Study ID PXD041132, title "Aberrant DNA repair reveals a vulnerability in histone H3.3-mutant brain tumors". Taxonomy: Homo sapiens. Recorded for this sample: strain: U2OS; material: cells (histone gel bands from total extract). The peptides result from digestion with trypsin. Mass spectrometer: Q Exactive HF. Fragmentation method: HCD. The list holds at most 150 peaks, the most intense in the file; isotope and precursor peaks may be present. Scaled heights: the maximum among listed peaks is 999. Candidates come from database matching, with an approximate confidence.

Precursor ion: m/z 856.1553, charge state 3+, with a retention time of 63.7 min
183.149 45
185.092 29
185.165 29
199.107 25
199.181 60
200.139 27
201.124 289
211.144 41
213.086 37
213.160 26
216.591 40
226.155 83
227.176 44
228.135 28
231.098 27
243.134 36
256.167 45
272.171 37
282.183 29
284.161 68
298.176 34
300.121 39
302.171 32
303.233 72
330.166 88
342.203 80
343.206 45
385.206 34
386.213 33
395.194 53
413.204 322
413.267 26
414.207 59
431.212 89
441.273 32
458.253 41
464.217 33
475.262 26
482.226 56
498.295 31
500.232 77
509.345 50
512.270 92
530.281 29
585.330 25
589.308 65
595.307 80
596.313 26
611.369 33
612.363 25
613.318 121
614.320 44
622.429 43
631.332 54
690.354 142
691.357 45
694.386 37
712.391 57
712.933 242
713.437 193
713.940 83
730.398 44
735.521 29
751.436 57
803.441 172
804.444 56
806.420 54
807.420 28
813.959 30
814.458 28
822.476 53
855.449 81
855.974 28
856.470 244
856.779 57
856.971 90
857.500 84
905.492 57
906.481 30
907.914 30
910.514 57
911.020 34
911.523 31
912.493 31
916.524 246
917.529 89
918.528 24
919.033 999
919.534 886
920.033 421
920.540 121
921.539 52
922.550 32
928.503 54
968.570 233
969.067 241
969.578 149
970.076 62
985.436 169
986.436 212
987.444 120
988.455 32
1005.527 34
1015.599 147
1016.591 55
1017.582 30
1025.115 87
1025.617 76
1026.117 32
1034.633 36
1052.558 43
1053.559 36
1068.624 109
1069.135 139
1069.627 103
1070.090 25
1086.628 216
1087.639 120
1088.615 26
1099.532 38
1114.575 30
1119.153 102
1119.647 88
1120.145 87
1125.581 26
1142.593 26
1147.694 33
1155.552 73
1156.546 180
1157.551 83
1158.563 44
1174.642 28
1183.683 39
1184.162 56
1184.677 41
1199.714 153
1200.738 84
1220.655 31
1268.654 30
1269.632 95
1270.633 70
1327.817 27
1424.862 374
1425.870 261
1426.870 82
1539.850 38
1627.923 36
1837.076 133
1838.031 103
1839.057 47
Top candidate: SLETSLVPLSDPKLAVLITNSNVR (confidence 99%)
Modifications: none; Mass error: +2.5 ppm; Backbone bonds with an ion: 17 of 23; Source protein: Galactokinase (GALK1, P51570); Position in protein: 205-228; Taxon: Homo sapiens; Observed mass: 2565.444 Da; Residues whose order the peaks leave open: S1-L2, P8-L9, S10-D11, S21-R24
Fragment assignments: [(183.149, "internal-PL-CO"), (185.092, "internal-DP-CO"), (185.165, "internal-LV-CO"), (199.181, "internal-LI-CO"), (201.124, "b_2"), (211.144, "internal-PL"), (213.086, "internal-DP"), (213.160, "internal-LV"), (226.155, "internal-PK"), (227.176, "internal-LI"), (231.098, "internal-ET"), (243.134, "internal-LE"), (298.176, "internal-PLS"), (300.121, "internal-SDP"), (302.171, "a_3"), (330.166, "b_3"), (413.204, "b_4-H2O"), (414.207, "b_4-H2O iso1"), (431.212, "b_4"), (475.262, "y_4"), (500.232, "b_5-H2O"), (509.345, "internal-PKLAV"), (589.308, "y_5"), (613.318, "b_6-H2O"), (614.320, "b_6-H2O iso1"), (622.429, "internal-PKLAVL"), (631.332, "b_6"), (690.354, "y_6"), (691.357, "y_6 iso1"), (712.391, "b_7-H2O"), (712.933, "y_13(2+)"), (713.437, "y_13(2+) iso1"), (713.940, "y_13(2+) iso2"), (730.398, "b_7"), (803.441, "y_7"), (804.444, "y_7 iso1"), (813.959, "y_15(2+)"), (814.458, "y_15(2+) iso1"), (910.514, "y_17-NH3(2+)"), (911.020, "y_17-NH3(2+) iso1"), (911.523, "y_17-NH3(2+) iso2"), (916.524, "y_8"), (917.529, "y_8 iso1"), (918.528, "y_8 iso2"), (919.033, "y_17(2+)"), (919.534, "y_17(2+) iso1"), (920.033, "y_17(2+) iso2"), (920.540, "y_17(2+) iso3"), (968.570, "y_18(2+)"), (969.067, "y_18(2+) iso1"), (1015.599, "y_9"), (1025.115, "y_19(2+)"), (1025.617, "y_19(2+) iso1"), (1026.117, "y_19(2+) iso2"), (1068.624, "y_20(2+)"), (1086.628, "y_10"), (1087.639, "y_10 iso1"), (1119.153, "y_21(2+)"), (1119.647, "y_21(2+) iso1"), (1120.145, "y_21(2+) iso2"), (1142.593, "b_11"), (1183.683, "y_22(2+)"), (1199.714, "y_11"), (1327.817, "y_12"), (1424.862, "y_13"), (1425.870, "y_13 iso1"), (1426.870, "y_13 iso2"), (1837.076, "y_17")]